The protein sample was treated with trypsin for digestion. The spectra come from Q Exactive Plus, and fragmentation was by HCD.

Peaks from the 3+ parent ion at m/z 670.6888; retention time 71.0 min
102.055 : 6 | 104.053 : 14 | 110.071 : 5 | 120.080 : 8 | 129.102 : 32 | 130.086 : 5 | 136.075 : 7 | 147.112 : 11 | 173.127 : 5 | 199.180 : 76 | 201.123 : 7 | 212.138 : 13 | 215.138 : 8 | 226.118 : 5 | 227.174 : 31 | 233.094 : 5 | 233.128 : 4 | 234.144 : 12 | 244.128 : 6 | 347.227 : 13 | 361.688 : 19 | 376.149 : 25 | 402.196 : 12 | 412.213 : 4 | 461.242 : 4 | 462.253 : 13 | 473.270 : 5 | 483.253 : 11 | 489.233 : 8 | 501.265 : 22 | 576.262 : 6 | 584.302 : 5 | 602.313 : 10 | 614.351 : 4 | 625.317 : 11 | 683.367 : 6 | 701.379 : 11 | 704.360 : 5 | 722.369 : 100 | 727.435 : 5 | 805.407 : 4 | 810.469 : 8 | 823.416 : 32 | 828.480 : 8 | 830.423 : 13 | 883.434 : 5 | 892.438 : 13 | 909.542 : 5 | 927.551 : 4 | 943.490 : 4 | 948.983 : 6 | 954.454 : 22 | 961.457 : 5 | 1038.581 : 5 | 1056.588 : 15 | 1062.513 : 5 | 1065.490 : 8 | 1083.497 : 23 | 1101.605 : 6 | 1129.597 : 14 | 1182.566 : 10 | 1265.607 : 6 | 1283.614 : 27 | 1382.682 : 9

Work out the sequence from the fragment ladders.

A precursor at m/z 670.6888 with charge 3+ means a neutral mass of 2009.045 Da.

y series, reading in from the C-terminus, initial value water plus a proton (19.018):
y1 147.112: +128.094 = K
y2 234.144: +87.032 = S
y3 347.227: +113.083 = L/I
y4 462.253: +115.026 = D
y5 625.317: +163.064 = Y
y6 722.369: +97.052 = P
y7 823.416: +101.047 = T
y8 954.454: +131.038 = M
y9 1083.497: +129.043 = E
y10 1182.566: +99.069 = V
y11 1283.614: +101.048 = T
y12 1382.682: +99.068 = V
MH+ minus the last y ion: 627.37 = an unresolved gap

From the N-terminus, the b series, with one proton (1.007) as its origin:
b2 227.174: +226.167 = maybe L/I + L/I
b? 727.435: +500.261 = an unresolved gap
b? 828.480: +101.045 = T
b? 927.551: +99.071 = V
b? 1056.588: +129.037 = E

Between the cleavages of b 227.174 and y 1382.682, by the precursor mass: 401.20 = an unresolved gap

These singly charged ions give only part of the sequence: <226.167><401.20>VTVEMTPYDLSK. L = Leu or Ile.

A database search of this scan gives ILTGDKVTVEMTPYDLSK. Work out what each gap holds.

IL weighs 226.168, for the gap of 226.167.
TGDK weighs 401.191, for the gap of 401.20.
Peptide mass: 2009.039 Da (calculated).

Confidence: almost certain, 99%
Annotation: 147.112 y(1)+, 234.144 y(2)+, 347.227 y(3)+, 462.253 y(4)+, 625.317 y(5)+, 722.369 y(6)+, 361.688 y(6)++, 823.416 y(7)+, 412.213 y(7)++, 954.454 y(8)+, 1083.497 y(9)+, 1182.566 y(10)+, 1283.614 y(11)+, 1382.682 y(12)+, 892.438 y(16)++, 948.983 y(17)++, 227.174 b(2)+, 727.435 b(7)+, 828.480 b(8)+, 927.551 b(9)+, 1056.588 b(10)+, 129.102 y(1)-H2O+, 130.086 y(1)-NH3+, 704.360 y(6)-H2O+, 805.407 y(7)-H2O+, 1065.490 y(9)-H2O+, 1265.607 y(11)-H2O+, 883.434 y(16)-H2O++, 810.469 b(8)-H2O+, 909.542 b(9)-H2O+, 1038.581 b(10)-H2O+, 199.180 a(2)+, 173.127 VT-CO internal, 201.123 VT internal, 215.138 LT internal, 233.094 MT internal, 244.128 DK internal, 376.149 PYD internal, 402.196 TGDK internal, 489.233 PYDL internal, 576.262 PYDLS internal, 102.055 immonium E, 104.053 immonium M, 136.075 immonium Y